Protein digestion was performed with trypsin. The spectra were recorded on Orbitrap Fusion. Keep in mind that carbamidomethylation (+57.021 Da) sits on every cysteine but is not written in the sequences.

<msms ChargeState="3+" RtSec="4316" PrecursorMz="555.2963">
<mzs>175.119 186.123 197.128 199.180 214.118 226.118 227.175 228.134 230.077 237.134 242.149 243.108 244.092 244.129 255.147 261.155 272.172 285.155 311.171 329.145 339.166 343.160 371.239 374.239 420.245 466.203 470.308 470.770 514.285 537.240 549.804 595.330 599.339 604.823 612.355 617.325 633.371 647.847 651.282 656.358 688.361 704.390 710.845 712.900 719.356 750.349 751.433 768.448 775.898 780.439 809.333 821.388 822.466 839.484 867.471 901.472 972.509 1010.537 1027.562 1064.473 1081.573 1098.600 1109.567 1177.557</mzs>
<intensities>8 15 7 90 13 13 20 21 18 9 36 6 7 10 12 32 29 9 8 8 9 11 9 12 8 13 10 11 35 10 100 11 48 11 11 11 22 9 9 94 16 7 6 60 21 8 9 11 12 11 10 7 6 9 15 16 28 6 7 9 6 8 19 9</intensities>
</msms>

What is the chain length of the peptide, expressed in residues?
A total of 15 residues.

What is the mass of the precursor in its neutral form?
The calculation (m/z − 1.00728) × 3 returns 1662.867 Da.

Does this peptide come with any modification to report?
Modifications to report: none.

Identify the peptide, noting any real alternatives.
LLNDVHANVANELNK
Match confidence: 99%

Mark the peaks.
261.155 = y2, 374.239 = y3, 617.325 = y5, 688.361 = y6, 901.472 = y8, 972.509 = y9, 1109.567 = y10, 604.823 = y11²⁺, 719.356 = y13²⁺, 775.898 = y14²⁺, 227.175 = b2, 244.129 = y2-NH3, 710.845 = y13-NH3²⁺, 199.180 = a2, 285.155 = internal-ANV, 329.145 = internal-NDV, 343.160 = internal-LND, 466.203 = internal-NDVH
Likely co-fragmented peptide: GAILNVASTAGVSPRPR (3+), giving 175.119 = y1, 242.149 = b3, 272.172 = y2, 612.355 = y5, 768.448 = y7, 839.484 = y8, 1027.562 = y10, 1098.600 = y11